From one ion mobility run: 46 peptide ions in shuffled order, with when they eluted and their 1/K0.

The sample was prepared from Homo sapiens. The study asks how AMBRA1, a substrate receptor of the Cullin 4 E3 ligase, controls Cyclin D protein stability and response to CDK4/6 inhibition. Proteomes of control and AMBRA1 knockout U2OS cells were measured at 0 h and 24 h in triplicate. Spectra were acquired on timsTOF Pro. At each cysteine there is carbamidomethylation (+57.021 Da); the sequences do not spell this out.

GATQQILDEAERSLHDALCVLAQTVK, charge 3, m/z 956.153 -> 1/K0 1.096, RT 44.4 min
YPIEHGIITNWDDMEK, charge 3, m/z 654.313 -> 1/K0 0.875, RT 20.6 min
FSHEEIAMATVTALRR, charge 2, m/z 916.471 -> 1/K0 1.240, RT 20.4 min
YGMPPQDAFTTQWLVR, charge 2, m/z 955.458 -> 1/K0 1.165, RT 28.6 min
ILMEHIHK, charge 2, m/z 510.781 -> 1/K0 0.869, RT 7.4 min
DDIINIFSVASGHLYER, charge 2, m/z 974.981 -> 1/K0 1.198, RT 31.9 min
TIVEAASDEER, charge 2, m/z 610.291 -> 1/K0 0.943, RT 8.3 min
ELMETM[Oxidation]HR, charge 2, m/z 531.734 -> 1/K0 0.860, RT 0.8 min
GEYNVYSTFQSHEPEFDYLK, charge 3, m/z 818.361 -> 1/K0 0.955, RT 25.0 min
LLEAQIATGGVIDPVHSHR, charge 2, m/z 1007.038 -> 1/K0 1.245, RT 19.7 min
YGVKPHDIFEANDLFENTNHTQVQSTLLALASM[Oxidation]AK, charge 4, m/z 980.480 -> 1/K0 1.181, RT 31.9 min
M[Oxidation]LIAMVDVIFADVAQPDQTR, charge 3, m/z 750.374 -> 1/K0 1.007, RT 38.0 min
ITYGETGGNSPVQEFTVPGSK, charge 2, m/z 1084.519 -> 1/K0 1.189, RT 21.0 min
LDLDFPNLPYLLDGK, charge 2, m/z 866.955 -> 1/K0 1.105, RT 36.4 min
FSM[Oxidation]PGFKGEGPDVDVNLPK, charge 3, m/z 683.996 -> 1/K0 0.876, RT 20.5 min
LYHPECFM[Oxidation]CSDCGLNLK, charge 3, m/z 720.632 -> 1/K0 0.914, RT 18.6 min
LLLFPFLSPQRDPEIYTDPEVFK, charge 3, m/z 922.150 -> 1/K0 1.052, RT 37.3 min
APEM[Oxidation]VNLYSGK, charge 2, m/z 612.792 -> 1/K0 0.933, RT 11.5 min
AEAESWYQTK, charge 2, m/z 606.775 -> 1/K0 0.930, RT 10.7 min
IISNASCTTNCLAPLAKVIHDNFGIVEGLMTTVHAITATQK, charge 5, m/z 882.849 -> 1/K0 1.113, RT 44.8 min
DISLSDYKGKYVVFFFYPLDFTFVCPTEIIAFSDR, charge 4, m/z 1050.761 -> 1/K0 1.046, RT 45.6 min
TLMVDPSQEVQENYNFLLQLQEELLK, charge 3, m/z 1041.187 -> 1/K0 1.076, RT 43.9 min
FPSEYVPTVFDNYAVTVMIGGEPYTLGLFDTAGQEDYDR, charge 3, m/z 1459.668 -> 1/K0 1.257, RT 43.1 min
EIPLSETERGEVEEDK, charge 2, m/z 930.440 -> 1/K0 1.133, RT 12.8 min
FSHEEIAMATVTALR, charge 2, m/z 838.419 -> 1/K0 1.172, RT 21.7 min
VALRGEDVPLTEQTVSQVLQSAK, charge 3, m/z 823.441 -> 1/K0 0.999, RT 26.7 min
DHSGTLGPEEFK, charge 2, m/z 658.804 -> 1/K0 0.942, RT 11.7 min
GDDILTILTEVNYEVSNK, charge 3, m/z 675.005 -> 1/K0 0.908, RT 37.8 min
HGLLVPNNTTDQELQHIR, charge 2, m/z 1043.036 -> 1/K0 1.219, RT 17.5 min
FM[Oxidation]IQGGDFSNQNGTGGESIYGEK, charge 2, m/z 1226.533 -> 1/K0 1.266, RT 19.9 min
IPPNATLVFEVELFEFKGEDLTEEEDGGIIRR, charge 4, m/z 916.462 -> 1/K0 1.094, RT 36.5 min
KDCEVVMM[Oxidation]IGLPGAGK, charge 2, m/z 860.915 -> 1/K0 1.094, RT 20.4 min
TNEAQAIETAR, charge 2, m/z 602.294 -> 1/K0 0.909, RT 8.1 min
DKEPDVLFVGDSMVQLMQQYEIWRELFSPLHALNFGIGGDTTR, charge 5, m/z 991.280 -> 1/K0 1.079, RT 46.8 min
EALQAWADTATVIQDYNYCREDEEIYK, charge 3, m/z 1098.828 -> 1/K0 1.114, RT 28.6 min
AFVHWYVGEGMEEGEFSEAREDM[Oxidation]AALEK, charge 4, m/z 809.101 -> 1/K0 1.034, RT 24.3 min
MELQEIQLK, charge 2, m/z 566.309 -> 1/K0 0.922, RT 19.5 min
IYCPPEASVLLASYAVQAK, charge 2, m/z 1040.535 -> 1/K0 1.265, RT 29.6 min
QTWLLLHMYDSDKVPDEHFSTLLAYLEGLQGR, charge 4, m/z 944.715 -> 1/K0 1.043, RT 38.9 min
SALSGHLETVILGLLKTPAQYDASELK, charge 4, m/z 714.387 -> 1/K0 0.968, RT 36.1 min
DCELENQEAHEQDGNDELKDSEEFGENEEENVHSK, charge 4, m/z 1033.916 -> 1/K0 1.124, RT 16.3 min
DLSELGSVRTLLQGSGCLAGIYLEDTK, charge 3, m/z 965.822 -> 1/K0 1.209, RT 36.7 min
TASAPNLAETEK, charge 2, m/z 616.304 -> 1/K0 0.916, RT 8.6 min
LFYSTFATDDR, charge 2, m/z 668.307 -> 1/K0 0.983, RT 19.6 min
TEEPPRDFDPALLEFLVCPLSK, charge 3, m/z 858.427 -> 1/K0 0.971, RT 37.2 min
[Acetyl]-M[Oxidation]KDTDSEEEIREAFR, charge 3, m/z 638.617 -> 1/K0 0.903, RT 16.7 min